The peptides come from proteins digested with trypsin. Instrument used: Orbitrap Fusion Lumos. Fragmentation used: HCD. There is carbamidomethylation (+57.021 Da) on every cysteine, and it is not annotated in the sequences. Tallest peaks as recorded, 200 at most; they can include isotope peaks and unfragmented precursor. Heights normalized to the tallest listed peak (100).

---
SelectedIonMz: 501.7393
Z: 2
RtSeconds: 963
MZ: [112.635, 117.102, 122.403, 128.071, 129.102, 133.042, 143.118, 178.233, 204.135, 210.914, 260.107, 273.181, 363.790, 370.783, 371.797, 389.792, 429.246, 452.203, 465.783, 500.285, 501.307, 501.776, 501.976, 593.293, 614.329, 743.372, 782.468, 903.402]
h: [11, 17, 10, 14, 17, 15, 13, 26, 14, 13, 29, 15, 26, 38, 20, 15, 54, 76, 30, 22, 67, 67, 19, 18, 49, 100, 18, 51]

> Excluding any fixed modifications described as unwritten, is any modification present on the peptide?
None.

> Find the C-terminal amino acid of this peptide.
Lysine [K].

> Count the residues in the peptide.
The peptide is 9 residues long.

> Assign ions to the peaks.
y2 +GK 204.135; y4 +PQ 429.246; y6 +NA 614.329; y7 +E 743.372; y8 +C 903.402; y8²⁺ 452.203; b2 +VC 260.107; y1-H2O 129.102; Imm-C(cam) 133.042

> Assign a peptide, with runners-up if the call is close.
VCENAPQGK (confidence 0.99)

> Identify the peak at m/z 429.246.
The identity of the m/z 429.246 peak is y4: the last 4 residues (PQGK), charge 1+.

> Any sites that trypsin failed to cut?
It has none.

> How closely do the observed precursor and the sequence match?
Theoretical m/z 501.7373; mass error +4.0 ppm.